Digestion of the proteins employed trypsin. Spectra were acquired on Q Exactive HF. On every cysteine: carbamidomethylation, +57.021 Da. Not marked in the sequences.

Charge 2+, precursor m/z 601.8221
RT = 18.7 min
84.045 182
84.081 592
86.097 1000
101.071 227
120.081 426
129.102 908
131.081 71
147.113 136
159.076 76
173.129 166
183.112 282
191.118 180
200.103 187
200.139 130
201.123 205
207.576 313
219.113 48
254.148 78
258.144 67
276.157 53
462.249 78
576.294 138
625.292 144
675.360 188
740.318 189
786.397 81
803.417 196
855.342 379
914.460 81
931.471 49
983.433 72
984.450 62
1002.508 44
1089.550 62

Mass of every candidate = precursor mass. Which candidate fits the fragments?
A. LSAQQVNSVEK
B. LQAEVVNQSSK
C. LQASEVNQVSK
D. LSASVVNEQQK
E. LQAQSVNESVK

A
Matched b and y ions: 10 for A, 2 for B, 3 for C, 5 for D and 5 for E.

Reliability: 0.99
Peak assignments:
84.045 → Imm-E-H2O
84.081 → Imm-K-NH3
86.097 → Imm-L/I
101.071 → Imm-Q
129.102 → y1-H2O
131.081 → int SA-CO
147.113 → y1
159.076 → int SA
173.129 → a2
183.112 → b2-H2O
200.103 → int AQ
201.123 → b2
254.148 → b3-H2O
258.144 → y2-H2O
276.157 → y2
462.249 → y4
576.294 → y5
675.360 → y6
786.397 → y7-NH3
803.417 → y7
914.460 → y8-NH3
931.471 → y8
1002.508 → y9
1089.550 → y10